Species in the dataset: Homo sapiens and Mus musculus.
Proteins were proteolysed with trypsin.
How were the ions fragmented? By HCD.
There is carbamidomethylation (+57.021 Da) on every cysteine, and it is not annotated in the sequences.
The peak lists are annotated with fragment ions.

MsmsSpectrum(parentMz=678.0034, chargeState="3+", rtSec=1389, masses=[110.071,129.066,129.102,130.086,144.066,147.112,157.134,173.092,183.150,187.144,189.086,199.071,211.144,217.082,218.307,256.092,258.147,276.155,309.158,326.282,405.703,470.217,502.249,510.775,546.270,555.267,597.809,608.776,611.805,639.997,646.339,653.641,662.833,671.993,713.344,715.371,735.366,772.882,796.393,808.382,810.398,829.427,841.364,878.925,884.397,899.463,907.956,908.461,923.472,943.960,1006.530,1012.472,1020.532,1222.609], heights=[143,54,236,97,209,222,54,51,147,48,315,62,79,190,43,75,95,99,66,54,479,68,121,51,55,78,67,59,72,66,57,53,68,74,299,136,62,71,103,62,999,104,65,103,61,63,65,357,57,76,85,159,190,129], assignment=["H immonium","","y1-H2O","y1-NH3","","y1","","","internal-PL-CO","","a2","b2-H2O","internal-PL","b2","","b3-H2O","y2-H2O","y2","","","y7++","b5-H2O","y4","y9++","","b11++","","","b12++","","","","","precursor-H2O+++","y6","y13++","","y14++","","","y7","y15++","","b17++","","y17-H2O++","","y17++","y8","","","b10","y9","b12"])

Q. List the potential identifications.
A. DTGTLN[Deamidated]HGSKPLPPNPEEK (98%)

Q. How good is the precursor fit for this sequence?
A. Against the calculated m/z of 678.0042, the error is -1.2 ppm.

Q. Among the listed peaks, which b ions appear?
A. b2, b10, b11, b12 and b17.